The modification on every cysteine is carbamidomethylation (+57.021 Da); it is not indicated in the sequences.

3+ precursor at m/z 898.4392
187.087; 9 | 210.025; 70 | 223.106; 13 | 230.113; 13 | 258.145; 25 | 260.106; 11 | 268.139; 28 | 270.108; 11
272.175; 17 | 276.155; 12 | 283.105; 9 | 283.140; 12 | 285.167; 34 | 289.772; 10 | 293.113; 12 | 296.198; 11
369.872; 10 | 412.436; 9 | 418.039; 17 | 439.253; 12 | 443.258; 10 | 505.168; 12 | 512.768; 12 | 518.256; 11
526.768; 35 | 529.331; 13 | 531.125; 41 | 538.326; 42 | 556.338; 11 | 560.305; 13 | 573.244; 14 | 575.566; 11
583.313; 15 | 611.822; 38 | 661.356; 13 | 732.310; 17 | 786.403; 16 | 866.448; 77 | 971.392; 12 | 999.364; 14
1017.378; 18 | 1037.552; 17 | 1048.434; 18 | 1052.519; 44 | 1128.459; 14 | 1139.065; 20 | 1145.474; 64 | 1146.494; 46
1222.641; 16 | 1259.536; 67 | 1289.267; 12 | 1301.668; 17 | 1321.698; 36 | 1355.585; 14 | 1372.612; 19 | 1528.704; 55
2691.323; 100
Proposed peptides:
* QRPGQGLEWIGVINPGSGGTNYNEK plus a sodium ion in place of a proton (+21.982 Da), site not determined [uncertain]
Measured neutral mass: 2692.296 Da
Ions assigned: y10 (1048.43) | y11 (1145.47) | y11++ (573.24) | y12 (1259.54) | y13 (1372.61) | y15 (1528.70) | b2 (285.17) | b8 (866.45) | b9 (1052.52) | b9++ (526.77) | b10++ (583.31) | b11 (1222.64) | b11++ (611.82) | b12 (1321.70) | b12++ (661.36) | y11-NH3 (1128.46) | y13-NH3 (1355.59) | b2-NH3 (268.14) | b9-NH3++ (518.26) | PGQ internal (283.14)

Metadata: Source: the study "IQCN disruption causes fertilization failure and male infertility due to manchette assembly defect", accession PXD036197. Organism(s): Mus musculus. Sample conditions: strain: C57BL/6J; material: testis; time: 8 weeks of age; extract: calmodulin immunoprecipitation eluate. The enzyme used for digestion was trypsin. These spectra were measured on Q Exactive HF. Processing: isotope clusters collapsed and converted to charge 1; other peaks left as measured.